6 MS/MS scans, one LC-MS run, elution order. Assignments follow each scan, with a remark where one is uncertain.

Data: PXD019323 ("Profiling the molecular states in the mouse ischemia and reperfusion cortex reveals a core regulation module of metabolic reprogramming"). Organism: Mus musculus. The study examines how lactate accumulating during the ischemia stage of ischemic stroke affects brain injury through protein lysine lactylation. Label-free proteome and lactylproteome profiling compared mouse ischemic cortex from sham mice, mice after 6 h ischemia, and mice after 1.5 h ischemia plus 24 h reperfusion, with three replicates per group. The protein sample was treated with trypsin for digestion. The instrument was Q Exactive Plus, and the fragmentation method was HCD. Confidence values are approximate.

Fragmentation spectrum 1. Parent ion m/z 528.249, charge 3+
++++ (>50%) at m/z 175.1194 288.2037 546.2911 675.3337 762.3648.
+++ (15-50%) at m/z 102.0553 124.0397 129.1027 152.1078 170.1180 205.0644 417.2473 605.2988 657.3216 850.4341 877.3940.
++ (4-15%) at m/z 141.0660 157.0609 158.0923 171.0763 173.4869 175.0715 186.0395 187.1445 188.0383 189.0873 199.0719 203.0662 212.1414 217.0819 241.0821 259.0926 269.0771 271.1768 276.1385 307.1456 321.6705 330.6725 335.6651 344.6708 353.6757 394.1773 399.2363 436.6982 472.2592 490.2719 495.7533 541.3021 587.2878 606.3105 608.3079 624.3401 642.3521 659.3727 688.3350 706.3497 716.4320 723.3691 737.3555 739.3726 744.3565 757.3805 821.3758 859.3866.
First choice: KM(+15.99)K(+86.04)DTDSEEEIR, 0.90
Peaks accounted for: 102.0553 is imm. E, 158.0923 is y1-NH3, 175.0715 is internal-DS-CO, 175.1194 is y1, 189.0873 is internal-DT-CO, 199.0719 is internal-DT-H2O, 203.0662 is internal-DS, 212.1414 is b2-CH4SO, 217.0819 is internal-DT, 241.0821 is internal-EE-H2O, 259.0926 is internal-EE, 271.1768 is y2-NH3, 276.1385 is b2, 288.2037 is y2, 344.6708 is b5-H2O++, 353.6757 is b5++, 399.2363 is y3-H2O, 417.2473 is y3, 472.2592 is b3-H2O, 490.2719 is b3, 541.3021 is b4-CH4SO, 546.2911 is y4, 587.2878 is b4-H2O, 605.2988 is b4, 642.3521 is b5-CH4SO, 657.3216 is y5-H2O, 675.3337 is y5, 688.3350 is b5-H2O, 706.3497 is b5, 744.3565 is y6-H2O, 757.3805 is b6-CH4SO, 762.3648 is y6, 821.3758 is b6, 859.3866 is y7-H2O, 877.3940 is y7

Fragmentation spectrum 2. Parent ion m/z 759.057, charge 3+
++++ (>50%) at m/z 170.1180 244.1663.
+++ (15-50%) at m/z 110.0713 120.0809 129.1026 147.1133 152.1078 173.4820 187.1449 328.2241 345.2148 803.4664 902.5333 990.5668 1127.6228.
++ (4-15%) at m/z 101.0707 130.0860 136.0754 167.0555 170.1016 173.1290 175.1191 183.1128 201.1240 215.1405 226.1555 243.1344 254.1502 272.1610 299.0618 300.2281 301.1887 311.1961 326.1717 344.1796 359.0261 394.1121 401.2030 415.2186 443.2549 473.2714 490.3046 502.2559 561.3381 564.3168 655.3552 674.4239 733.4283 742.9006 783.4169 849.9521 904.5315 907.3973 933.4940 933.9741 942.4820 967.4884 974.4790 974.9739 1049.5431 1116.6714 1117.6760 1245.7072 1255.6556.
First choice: LK(+86.04)GEM(+15.99)MDLQHGSLFLQTPK, 0.45 / LK(+86.04)GEMM(+15.99)DLQHGSLFLQTPK, 0.40
Too few site-determining ions to place the modification firmly.
Peaks accounted for, taking the likeliest candidate: 101.0707 is imm. Q, 110.0713 is imm. H, 120.0809 is imm. F, 129.1026 is y1-H2O, 130.0860 is y1-NH3, 147.1133 is y1, 226.1555 is y2-H2O, 244.1663 is y2, 300.2281 is a2, 311.1961 is b2-NH3, 328.2241 is b2, 345.2148 is y3, 394.1121 is internal-M(+15.99)MD, 401.2030 is internal-K(+86.04)GE, 473.2714 is y4, 564.3168 is y10++, 733.4283 is y6, 907.3973 is b7, 974.4790 is y17++, 974.9739 is y17++ isotope, 990.5668 is y9, 1127.6228 is y10

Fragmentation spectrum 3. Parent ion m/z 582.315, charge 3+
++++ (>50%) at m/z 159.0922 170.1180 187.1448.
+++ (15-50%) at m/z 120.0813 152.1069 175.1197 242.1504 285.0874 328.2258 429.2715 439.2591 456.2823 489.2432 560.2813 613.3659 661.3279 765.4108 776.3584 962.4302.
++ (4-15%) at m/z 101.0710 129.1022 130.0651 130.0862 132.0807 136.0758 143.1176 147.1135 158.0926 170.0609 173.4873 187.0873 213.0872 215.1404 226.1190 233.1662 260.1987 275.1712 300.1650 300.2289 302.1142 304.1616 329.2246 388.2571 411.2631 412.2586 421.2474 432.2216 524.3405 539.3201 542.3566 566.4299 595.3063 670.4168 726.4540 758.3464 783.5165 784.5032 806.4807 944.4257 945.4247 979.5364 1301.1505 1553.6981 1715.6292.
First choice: TIK(+86.04)LQIWDTAGQER, 0.90
Peaks accounted for: 101.0710 is imm. Q, 158.0926 is y1-NH3, 159.0922 is imm. W, 175.1197 is y1, 187.1448 is a2, 215.1404 is b2, 242.1504 is internal-LQ, 300.2289 is internal-IK(+86.04)-CO, 302.1142 is internal-WD, 304.1616 is y2, 328.2258 is internal-IK(+86.04), 411.2631 is b3-H2O, 429.2715 is b3, 432.2216 is y3, 456.2823 is internal-K(+86.04)LQ, 489.2432 is y4, 524.3405 is b4-H2O, 542.3566 is b4, 560.2813 is y5, 661.3279 is y6, 670.4168 is b5, 758.3464 is y7-H2O, 776.3584 is y7, 944.4257 is y8-H2O, 945.4247 is y8-H2O isotope, 962.4302 is y8

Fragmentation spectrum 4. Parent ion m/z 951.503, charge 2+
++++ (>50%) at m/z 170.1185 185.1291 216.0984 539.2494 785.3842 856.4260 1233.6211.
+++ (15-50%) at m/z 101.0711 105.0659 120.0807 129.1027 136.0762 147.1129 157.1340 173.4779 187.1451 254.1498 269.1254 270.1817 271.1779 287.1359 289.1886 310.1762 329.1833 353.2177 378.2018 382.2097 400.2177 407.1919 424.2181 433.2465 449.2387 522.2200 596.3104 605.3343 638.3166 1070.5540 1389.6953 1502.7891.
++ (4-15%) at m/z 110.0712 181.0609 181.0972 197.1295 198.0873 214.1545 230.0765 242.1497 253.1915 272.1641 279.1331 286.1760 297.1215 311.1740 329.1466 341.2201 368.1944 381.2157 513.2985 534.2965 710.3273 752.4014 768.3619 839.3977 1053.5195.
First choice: LASQLGVYK(+86.04)AFVDNYK, 0.90
Peaks accounted for: 101.0711 is imm. Q, 120.0807 is imm. F, 129.1027 is y1-H2O, 136.0762 is imm. Y, 147.1129 is y1, 157.1340 is a2, 185.1291 is b2, 198.0873 is internal-SQ-H2O, 214.1545 is internal-QL-CO, 216.0984 is internal-SQ, 230.0765 is internal-DN, 242.1497 is internal-QL, 254.1498 is b3-H2O, 269.1254 is internal-ASQ-H2O, 270.1817 is internal-LGV, 272.1641 is b3, 286.1760 is internal-K(+86.04)A, 287.1359 is internal-ASQ, 310.1762 is y2, 311.1740 is internal-SQL-H2O, 329.1466 is internal-VDN, 329.1833 is internal-SQL, 378.2018 is internal-YK(+86.04), 382.2097 is b4-H2O, 400.2177 is b4, 407.1919 is y3-NH3, 424.2181 is y3, 433.2465 is internal-K(+86.04)AF, 449.2387 is internal-YK(+86.04)A, 513.2985 is b5, 522.2200 is y4-NH3, 534.2965 is internal-GVYK(+86.04), 539.2494 is y4, 596.3104 is internal-YK(+86.04)AF, 638.3166 is y5, 768.3619 is y6-NH3, 785.3842 is y6, 839.3977 is y7-NH3, 856.4260 is y7, 1053.5195 is y8-NH3, 1070.5540 is y8, 1233.6211 is y9, 1389.6953 is y11, 1502.7891 is y12

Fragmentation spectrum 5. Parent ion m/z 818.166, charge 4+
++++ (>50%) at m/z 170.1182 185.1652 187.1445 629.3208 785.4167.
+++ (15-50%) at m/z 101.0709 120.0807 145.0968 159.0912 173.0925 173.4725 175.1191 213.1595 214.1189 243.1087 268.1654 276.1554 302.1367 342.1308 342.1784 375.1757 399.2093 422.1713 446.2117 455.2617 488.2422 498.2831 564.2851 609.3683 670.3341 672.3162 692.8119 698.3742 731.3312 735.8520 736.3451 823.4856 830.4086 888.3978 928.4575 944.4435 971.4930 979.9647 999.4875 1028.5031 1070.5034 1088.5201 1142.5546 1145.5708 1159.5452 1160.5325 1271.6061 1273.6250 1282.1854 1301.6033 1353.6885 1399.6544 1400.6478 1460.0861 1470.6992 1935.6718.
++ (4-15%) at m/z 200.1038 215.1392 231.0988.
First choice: VNQIGSVTEAIQAC(+57.02)K(+86.04)LAQENGWGVMVSHR at M+1, 0.90
Peaks accounted for: 101.0709 is imm. Q, 159.0912 is imm. W, 175.1191 is y1, 214.1189 is b2, 302.1367 is internal-TEA, 342.1784 is b3, 399.2093 is y3, 455.2617 is b4, 498.2831 is y4, 629.3208 is y5, 698.3742 is b7, 735.8520 is y13++, 785.4167 is y7, 928.4575 is b9, 971.4930 is y8, 1028.5031 is y9, 1070.5034 is y18-NH3++, 1142.5546 is y10, 1271.6061 is y11, 1399.6544 is y12, 1400.6478 is y12 isotope, 1470.6992 is y13

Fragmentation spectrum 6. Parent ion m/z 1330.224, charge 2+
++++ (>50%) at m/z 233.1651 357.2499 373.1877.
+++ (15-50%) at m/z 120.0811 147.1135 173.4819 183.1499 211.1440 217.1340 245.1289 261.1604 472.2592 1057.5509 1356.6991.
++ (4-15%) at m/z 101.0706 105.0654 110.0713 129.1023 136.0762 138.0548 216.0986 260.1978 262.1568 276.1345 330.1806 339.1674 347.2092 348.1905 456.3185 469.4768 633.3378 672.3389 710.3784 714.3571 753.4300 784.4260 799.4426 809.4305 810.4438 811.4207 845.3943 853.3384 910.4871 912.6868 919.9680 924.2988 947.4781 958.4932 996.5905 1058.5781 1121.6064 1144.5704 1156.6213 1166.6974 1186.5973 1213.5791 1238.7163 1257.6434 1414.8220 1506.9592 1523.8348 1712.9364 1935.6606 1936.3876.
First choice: FLSQPFQVAEVFTGHMGK(+86.04)LVPLK, 0.30
Peaks accounted for: 101.0706 is imm. Q, 110.0713 is imm. H, 120.0811 is imm. F, 129.1023 is y1-H2O, 147.1135 is y1, 233.1651 is a2, 260.1978 is y2, 261.1604 is b2, 330.1806 is b3-H2O, 348.1905 is b3, 357.2499 is y3, 373.1877 is internal-QPF, 456.3185 is y4, 472.2592 is internal-PFQV, 672.3389 is internal-PFQVAE, 1156.6213 is y20++, 1712.9364 is y15